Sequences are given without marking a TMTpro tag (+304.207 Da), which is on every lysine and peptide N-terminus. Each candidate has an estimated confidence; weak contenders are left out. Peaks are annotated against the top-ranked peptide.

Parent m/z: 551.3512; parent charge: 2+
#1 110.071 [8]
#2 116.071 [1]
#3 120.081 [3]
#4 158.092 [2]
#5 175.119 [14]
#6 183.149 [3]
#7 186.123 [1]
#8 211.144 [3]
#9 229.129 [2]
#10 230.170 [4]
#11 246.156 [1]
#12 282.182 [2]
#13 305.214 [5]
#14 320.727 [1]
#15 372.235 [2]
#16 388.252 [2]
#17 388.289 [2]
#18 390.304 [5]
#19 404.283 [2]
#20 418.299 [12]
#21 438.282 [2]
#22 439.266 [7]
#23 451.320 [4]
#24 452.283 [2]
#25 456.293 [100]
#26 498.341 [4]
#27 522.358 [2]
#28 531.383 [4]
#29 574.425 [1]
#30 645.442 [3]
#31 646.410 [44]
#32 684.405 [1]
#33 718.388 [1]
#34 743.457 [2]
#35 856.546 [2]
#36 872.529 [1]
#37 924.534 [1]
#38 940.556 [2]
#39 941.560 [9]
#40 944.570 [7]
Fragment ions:
175.119,y1
246.156,y2
456.293,y4
684.405,y6
418.299,b1
531.383,b2
646.410,b3
743.457,b4
856.546,b5
158.092,y1-NH3
229.129,y2-NH3
438.282,y4-H2O
439.266,y4-NH3
390.304,a1
183.149,int(PL-CO)
211.144,int(PL)
282.182,int(PLA)
305.214,whole tag
Candidate: IIDPLAR
How sure: confident, 98%
Mods: only the fixed ones
Mass error: +0.0 ppm
Share of listed intensity explained: 77%
Backbone bonds with an ion: 6 of 6
Observed mass: 1100.688 Da

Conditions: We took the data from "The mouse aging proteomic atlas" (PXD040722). Species of origin: Mus musculus. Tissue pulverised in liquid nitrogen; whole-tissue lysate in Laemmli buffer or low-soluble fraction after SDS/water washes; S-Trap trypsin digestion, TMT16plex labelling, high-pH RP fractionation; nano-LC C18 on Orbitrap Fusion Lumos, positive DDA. Experimental condition: strain: C57BL/6J; genotype: wild type; mixed in run: ages 6, 15, 24 and 30 months. The sample was digested using trypsin. For these measurements the instrument was Orbitrap Fusion Lumos.